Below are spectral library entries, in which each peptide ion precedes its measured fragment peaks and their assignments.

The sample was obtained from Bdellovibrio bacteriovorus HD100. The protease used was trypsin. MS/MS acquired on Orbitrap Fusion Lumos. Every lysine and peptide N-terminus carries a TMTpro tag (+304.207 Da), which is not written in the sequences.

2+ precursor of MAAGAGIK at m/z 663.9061
picco 226.817: 247
picco 226.832: 42
picco 230.170: 282
picco 232.176: 64
picco 233.180: 114
picco 290.183: 28
picco 294.197: 25
picco 297.200: 25
picco 305.214: 281 = cleaved tag
picco 318.112: 33
picco 347.514: 24
picco 382.797: 26
picco 388.288: 91
picco 408.259: 205 = a1
picco 426.772: 30
picco 436.254: 638 = b1
picco 451.320: 812 = y1
picco 463.300: 36
picco 466.310: 33
picco 479.296: 44 = a2
picco 490.272: 30
picco 498.818: 29
picco 507.291: 468 = b2
picco 550.334: 54 = a3
picco 564.403: 130 = y2
picco 578.329: 445 = b3
picco 588.343: 39
picco 621.425: 372 = y3
picco 635.350: 221 = b4
picco 654.909: 35
picco 678.392: 107 = a5
picco 692.461: 206 = y4
picco 693.381: 31
picco 706.387: 425 = b5
picco 721.370: 39
picco 730.420: 48
picco 736.444: 55
picco 737.362: 81
picco 745.457: 29
picco 749.482: 434 = y5
picco 763.407: 411 = b6
picco 820.520: 364 = y6
picco 848.498: 110 = a7
picco 850.448: 46
picco 876.489: 362 = b7
picco 891.557: 372 = y7
picco 894.507: 52
picco 899.537: 24
picco 914.408: 29
picco 914.517: 67
picco 916.038: 129
picco 917.523: 58
picco 933.497: 53
picco 943.529: 31
picco 1022.593: 142
picco 1094.630: 118
picco 1097.643: 149
picco 1153.674: 57
picco 1165.672: 826
picco 1168.679: 357
picco 1171.688: 1000
picco 1200.690: 36
Posterior probability: 0.99

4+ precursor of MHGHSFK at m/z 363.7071
picco 110.071: 591 = imm(H)
picco 120.081: 695 = imm(F)
picco 207.112: 149
picco 226.824: 158
picco 230.170: 59
picco 247.138: 270
picco 256.469: 114 = b4+++
picco 273.163: 44
picco 276.148: 58
picco 282.120: 47 = int. GHS
picco 287.161: 105 = b2++
picco 305.214: 308 = cleaved tag
picco 314.135: 80
picco 315.671: 74 = b3++
picco 319.168: 94
picco 348.257: 229
picco 370.203: 794
picco 384.201: 246 = b4++
picco 388.288: 88
picco 404.714: 78
picco 408.259: 167 = a1
picco 413.719: 105
picco 418.711: 268 = b5-H2O++
picco 427.716: 177 = b5++
picco 436.255: 454 = b1
picco 451.320: 1000 = y1
picco 501.255: 24 = b6++
picco 508.782: 28 = y6++
picco 545.318: 101 = a2
picco 573.314: 225 = b2
picco 574.307: 84
picco 580.261: 13
picco 584.286: 15
picco 598.388: 135 = y2
picco 602.340: 41 = a3
picco 629.336: 23
picco 630.336: 477 = b3
picco 667.413: 22 = y3-H2O
picco 685.419: 104 = y3
picco 811.055: 14
Posterior probability: 0.99